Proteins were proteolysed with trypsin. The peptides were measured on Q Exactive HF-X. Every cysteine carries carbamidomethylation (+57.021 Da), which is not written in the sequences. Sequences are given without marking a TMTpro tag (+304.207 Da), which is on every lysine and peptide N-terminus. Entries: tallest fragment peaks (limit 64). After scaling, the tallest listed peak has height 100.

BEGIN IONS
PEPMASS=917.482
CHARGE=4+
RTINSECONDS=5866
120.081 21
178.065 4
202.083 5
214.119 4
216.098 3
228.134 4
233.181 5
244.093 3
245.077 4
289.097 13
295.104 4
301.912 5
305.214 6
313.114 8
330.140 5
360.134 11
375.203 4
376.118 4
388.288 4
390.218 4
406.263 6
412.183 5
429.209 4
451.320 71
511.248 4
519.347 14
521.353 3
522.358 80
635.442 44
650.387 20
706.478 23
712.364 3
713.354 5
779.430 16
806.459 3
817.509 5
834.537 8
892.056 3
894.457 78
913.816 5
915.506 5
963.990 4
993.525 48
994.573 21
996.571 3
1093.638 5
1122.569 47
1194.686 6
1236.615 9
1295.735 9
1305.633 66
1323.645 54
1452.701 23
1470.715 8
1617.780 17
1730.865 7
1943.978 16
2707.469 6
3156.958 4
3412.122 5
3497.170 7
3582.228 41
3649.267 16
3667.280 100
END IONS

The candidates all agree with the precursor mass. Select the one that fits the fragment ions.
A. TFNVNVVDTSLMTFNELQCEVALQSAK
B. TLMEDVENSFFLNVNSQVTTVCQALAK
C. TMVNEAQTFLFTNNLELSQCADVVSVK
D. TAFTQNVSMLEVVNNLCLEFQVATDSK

The answer is B. b and y ions matched in the spectrum: 3 for A, 22 for B, 2 for C and 2 for D.

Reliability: 0.99
Fragment assignments: 522.36: y2+ | 894.46: b5+ | 451.32: y1+ | 1305.63: b9-H2O+ | 1323.65: b9+ | 993.53: b6+ | 1122.57: b7+ | 635.44: y3+ | 706.48: y4+ | 1452.70: b10-H2O+ | 120.08: Imm-F | 994.57: y6+ | 650.39: b3+ | 1617.78: b11+ | 1943.98: b14+ | 779.43: b4+ | 519.35: b2+ | 289.10: int. CQ | 360.13: int. CQA | 1236.62: b8+ | 1295.74: y9+ | 1470.72: b10+ | 834.54: y5+ | 1730.87: b12+ | 1194.69: y8+ | 305.21: intact tag | 406.26: b1+ | 330.14: int. NSQ | 202.08: int. NS | 1093.64: y7+ | 817.51: y5-NH3+ | 376.12: int. MED | 245.08: int. ED | 375.20: int. FLN | 429.21: int. VNSQ | 214.12: int. NV | 228.13: int. LN | 216.10: int. SQ | 244.09: int. EN